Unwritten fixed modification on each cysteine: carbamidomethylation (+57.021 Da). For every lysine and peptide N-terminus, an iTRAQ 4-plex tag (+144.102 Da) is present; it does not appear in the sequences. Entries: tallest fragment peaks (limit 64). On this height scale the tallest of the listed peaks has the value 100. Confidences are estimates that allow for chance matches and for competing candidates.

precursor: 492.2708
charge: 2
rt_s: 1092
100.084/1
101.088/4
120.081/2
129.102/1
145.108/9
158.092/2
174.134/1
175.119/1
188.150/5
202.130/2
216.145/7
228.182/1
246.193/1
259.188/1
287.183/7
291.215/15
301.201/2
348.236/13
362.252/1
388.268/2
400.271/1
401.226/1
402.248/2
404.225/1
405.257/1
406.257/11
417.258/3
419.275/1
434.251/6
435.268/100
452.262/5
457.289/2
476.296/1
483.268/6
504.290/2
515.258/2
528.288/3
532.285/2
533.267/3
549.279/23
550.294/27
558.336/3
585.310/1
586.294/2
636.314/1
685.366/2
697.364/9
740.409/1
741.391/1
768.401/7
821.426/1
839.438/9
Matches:
1. AAFN[Deamidated]SGK	0.99
Intensity explained: 81%
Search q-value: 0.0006
Protein match: Glyceraldehyde-3-phosphate dehydrogenase (GAPDH, P04406)
Measured neutral mass: 982.527 Da
Order taken from the database: none
What each peak is: y1 at 291.22, y2 at 348.24, y3 at 435.27, y4 at 550.29, y5 at 697.36, y6 at 768.40, b1 at 216.15, b2 at 287.18, b3 at 434.25, b4 at 549.28, b5 at 636.31, y3-H2O at 417.26, y4-H2O at 532.29, y4-NH3 at 533.27, a1 at 188.15, a2 at 259.19, a3 at 406.26, precursor-H2O^2 at 483.27, F immonium at 120.08, intact tag at 145.11

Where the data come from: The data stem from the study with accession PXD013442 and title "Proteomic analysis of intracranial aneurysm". Sample source (organism): Homo sapiens. The study examines the proteomic basis of intracranial aneurysm formation, rupture and subsequent cerebral vasospasm. Pooled brain vessel tissue and serum from three patient subgroups with intracranial aneurysm and a control group without cerebrovascular disorder were compared by iTRAQ labelling, with each run holding all four groups. Sample details: material: brain vessel tissue; groups in itraq mix: control and three intracranial aneurysm subgroups (pooled). The proteins underwent trypsin digestion. The mass spectrometer used was LTQ Orbitrap, with HCD as the fragmentation method.